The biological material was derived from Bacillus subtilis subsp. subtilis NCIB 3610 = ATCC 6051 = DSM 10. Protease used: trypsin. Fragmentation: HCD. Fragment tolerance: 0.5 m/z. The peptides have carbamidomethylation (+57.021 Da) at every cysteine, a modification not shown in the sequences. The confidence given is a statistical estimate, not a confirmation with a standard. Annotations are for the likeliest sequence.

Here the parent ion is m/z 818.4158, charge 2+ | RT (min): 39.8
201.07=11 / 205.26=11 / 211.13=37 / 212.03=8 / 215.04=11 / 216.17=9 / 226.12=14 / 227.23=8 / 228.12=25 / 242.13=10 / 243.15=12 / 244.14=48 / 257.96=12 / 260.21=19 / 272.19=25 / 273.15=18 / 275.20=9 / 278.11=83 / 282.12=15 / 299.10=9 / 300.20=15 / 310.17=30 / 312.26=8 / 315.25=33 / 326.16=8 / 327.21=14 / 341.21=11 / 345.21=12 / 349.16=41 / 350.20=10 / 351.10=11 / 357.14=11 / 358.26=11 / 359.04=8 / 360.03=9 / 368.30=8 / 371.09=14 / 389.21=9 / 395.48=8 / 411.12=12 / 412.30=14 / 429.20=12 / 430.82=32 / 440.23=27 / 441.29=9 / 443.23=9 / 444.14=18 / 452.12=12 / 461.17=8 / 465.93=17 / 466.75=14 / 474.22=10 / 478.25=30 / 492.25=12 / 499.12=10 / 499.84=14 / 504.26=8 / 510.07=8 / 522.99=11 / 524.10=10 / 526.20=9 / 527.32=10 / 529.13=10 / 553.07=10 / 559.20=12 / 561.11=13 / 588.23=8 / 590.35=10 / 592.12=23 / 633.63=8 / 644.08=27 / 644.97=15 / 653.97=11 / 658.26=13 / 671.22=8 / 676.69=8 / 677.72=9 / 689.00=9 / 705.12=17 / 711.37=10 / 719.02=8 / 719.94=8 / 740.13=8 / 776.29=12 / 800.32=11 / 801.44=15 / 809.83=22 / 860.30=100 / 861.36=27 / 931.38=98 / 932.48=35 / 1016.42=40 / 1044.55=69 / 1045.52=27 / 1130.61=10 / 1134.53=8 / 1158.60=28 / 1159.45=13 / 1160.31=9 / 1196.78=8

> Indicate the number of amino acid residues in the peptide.
15 amino acid residues.

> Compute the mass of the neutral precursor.
1634.817 Da = 2 × (m/z − 1.00728).

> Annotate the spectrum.
278.11 y2 +MK | 349.16 y3 +A | 478.25 y4 +E | 592.12 y5 +N | 776.29 y7 +AI | 228.12 b2 +AR | 327.21 b3 +V | 440.23 b4 +I | 527.32 b5 +S | 658.26 b6 +M | 860.30 b8 +SD | 430.82 b8++ | 931.38 b9 +A | 1044.55 b10 +I | 1158.60 b11 +N | 461.17 y4-NH3 | 211.13 b2-NH3 | 310.17 b3-NH3 | 299.10 a3 | 412.30 a4 | 350.20 y3 isotope | 441.29 b4 isotope | 861.36 b8 isotope | 932.48 b9 isotope | 1045.52 b10 isotope | 1159.45 b11 isotope

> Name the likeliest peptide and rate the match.
ARVISMSDAINEAMK (very high, 99%)

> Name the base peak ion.
The identity of the m/z 860.30 peak is b8: the first 8 residues (ARVISMSD), charge 1+.

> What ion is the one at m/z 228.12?
The ion b2 gives the peak at m/z 228.12; it corresponds to the first 2 residues (AR), charge 1+.